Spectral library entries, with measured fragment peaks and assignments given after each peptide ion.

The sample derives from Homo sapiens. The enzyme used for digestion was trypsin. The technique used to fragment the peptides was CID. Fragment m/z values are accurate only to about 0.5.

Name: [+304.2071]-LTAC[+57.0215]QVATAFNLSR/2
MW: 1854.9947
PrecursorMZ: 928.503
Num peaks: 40
390.29 62 a1
418.32 114 b1
489.31 43 y4
519.38 49 b2
590.41 55 b3
636.35 82 y5
707.40 48 y6
808.49 71 y7
878.49 109 b5
879.48 152 y8
901.83 45
906.51 76
908.51 60
908.88 55
909.54 52
910.36 112
910.76 61
911.43 999
916.66 44
919.52 132 prec-H2O++
920.04 83
977.59 100 b6
978.49 98
1048.65 87 b7
1106.64 47 y10
1149.65 47 b8
1202.73 44 b9-H2O
1266.66 117 y11
1337.74 99 y12
1438.73 283 y13
1439.79 110 y13 13C
1694.92 45
1695.88 132
1696.88 87
1697.91 67
1698.91 123
1699.92 167
1700.89 232
1701.89 181
1702.86 45
Posterior probability: 0.99

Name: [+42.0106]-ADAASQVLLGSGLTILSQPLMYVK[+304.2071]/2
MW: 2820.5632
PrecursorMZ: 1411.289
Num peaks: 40
451.41 78 y1
685.34 135 b7
686.22 124
713.47 89 y3
798.46 237 b8
799.21 66
911.48 290 b9
912.57 85 b9 13C
968.54 155 b10
969.50 99 b10 13C
1054.71 999 y6
1055.69 573 y6 13C
1056.58 135
1094.50 93 b12-H2O
1095.51 86
1165.69 73 y7-NH3
1182.68 294 y7
1183.71 249 y7 13C
1225.76 173 b13
1226.68 130 b13 13C
1269.87 368 y8
1270.74 306 y8 13C
1309.68 84 b14-NH3
1382.83 425 y9
1383.81 453 y9 13C
1393.66 65
1420.95 73
1421.82 377 b15-H2O
1422.82 402 b15-NH3
1495.99 72 y10
1496.98 96
1552.80 198 b16
1553.91 288
1554.81 80
1596.93 93 y11
1598.02 116
1639.78 108 b17
1640.16 77
1640.97 160
1768.15 86 b18
Posterior probability: 0.99

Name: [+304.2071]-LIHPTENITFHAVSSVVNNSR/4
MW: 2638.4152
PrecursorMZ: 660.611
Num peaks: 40
490.21 146 y4
506.26 107
527.31 107
531.28 430 b2
536.50 193
536.91 418 b11+++
537.52 108
554.35 148
555.31 104
560.23 369
560.69 946 b12+++
587.53 105
589.28 406 y5
590.38 168 y5 13C
593.53 999 b13+++
616.25 115
616.64 161
622.26 104
622.73 250
639.68 376
645.64 302
651.71 358 b15+++
652.30 252
653.33 129
668.41 286 b3
669.37 123 b3 13C
678.55 280
688.40 136 y6
726.85 129 b10-H2O++
727.42 205
735.82 128
775.41 273 y7
862.43 723 y8
863.38 350 y8 13C
961.50 286 y9
962.44 199 y9 13C
986.49 116 y18++
986.92 139
1032.52 219 y10
1033.57 110 y10 13C
Posterior probability: 0.99